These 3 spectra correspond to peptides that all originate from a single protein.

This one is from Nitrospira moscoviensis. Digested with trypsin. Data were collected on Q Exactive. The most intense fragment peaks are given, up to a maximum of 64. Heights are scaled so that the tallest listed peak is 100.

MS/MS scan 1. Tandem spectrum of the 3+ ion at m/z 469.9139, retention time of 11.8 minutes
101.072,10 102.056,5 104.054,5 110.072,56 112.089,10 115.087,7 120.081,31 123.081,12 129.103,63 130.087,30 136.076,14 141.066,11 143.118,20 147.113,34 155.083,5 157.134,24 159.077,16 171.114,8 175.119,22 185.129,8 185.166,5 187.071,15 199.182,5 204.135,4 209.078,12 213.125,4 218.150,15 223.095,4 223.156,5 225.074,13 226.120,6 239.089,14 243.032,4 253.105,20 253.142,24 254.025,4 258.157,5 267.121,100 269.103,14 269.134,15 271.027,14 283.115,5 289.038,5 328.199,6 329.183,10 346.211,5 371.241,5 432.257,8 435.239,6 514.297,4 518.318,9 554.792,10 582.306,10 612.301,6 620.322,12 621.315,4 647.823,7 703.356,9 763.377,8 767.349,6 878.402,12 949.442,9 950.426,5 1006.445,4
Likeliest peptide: LADGRIYTGDQAK
Assignment confidence: almost certain
Fragment matches: 101.072 Q immonium | 112.089 R-NH3 immonium | 129.103 y1-H2O | 130.087 y1-NH3 | 136.076 Y immonium | 147.113 y1 | 157.134 a2 | 185.129 b2 | 218.150 y2 | 328.199 y3-H2O | 329.183 y3-NH3 | 346.211 y3 | 554.792 y10++ | 612.301 y11++ | 647.823 y12++

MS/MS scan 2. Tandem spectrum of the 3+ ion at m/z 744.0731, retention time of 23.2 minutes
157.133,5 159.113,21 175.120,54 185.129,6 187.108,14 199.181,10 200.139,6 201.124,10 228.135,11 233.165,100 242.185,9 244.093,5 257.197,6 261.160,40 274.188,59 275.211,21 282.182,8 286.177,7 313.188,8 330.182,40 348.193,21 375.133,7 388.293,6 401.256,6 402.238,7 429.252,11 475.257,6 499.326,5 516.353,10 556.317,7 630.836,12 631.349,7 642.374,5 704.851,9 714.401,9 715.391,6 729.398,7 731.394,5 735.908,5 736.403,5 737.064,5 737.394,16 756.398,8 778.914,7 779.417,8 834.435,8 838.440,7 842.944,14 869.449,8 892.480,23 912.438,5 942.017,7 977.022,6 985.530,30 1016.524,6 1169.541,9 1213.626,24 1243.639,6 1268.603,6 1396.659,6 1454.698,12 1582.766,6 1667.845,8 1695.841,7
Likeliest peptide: FLSVVQEGRPNLQMDQIKK
Assignment confidence: almost certain
Fragment matches: 159.113 int SV-CO | 187.108 int SV | 200.139 int VQ-CO | 201.124 int LS | 228.135 int VQ | 233.165 a2 | 242.185 int IK | 244.093 int DQ | 257.197 y2-H2O | 261.160 b2 | 275.211 y2 | 286.177 int SVV | 330.182 b3-H2O | 348.193 b3 | 375.133 int QMD | 388.293 y3 | 429.252 b4-H2O | 499.326 y4-NH3 | 516.353 y4 | 714.401 y12++ | 778.914 y13++ | 779.417 y13++ isotope | 834.435 y14-NH3++ | 842.944 y14++ | 892.480 y15++ | 942.017 y16++ | 977.022 y17-NH3++ | 985.530 y17++ | 1667.845 y14-NH3

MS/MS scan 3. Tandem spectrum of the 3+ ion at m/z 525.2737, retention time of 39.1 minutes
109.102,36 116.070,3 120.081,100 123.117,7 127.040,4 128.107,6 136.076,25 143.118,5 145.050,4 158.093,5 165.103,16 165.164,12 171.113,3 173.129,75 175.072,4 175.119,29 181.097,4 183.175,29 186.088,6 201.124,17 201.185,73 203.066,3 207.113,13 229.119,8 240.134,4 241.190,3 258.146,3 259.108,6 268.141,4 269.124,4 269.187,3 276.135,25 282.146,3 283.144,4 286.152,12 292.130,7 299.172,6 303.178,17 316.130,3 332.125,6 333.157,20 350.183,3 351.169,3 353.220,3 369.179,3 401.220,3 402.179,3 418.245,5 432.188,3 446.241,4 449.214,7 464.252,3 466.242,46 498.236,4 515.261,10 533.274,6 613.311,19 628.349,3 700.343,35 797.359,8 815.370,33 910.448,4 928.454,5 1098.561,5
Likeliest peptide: SIFQGLIDSFYQR
Assignment confidence: almost certain
Fragment matches: 120.081 F immonium | 136.076 Y immonium | 143.118 int GL-CO | 158.093 y1-NH3 | 171.113 int GL | 173.129 a2 | 175.072 int DS-CO | 175.119 y1 | 186.088 int QG | 201.124 b2 | 203.066 int DS | 229.119 int ID | 276.135 int FQ | 286.152 y2-NH3 | 292.130 int YQ | 299.172 int QGL | 303.178 y2 | 333.157 int FQG | 446.241 int IFQG | 449.214 y3-NH3 | 466.242 y3 | 515.261 b5-H2O | 533.274 b5 | 613.311 y4 | 628.349 b6-H2O | 700.343 y5 | 797.359 y6-H2O | 815.370 y6 | 910.448 y7-H2O | 928.454 y7 | 1098.561 y9

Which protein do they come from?
Putative Signal peptide peptidase SppA (NITMOv2_3323, A0A0K2GFI8).

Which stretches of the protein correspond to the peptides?
SIFQGLIDSFYQR (196-208), FLSVVQEGRPNLQMDQIKK (209-227), LADGRIYTGDQAK (228-240).

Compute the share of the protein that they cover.
14%, that is 45 of 317 residues.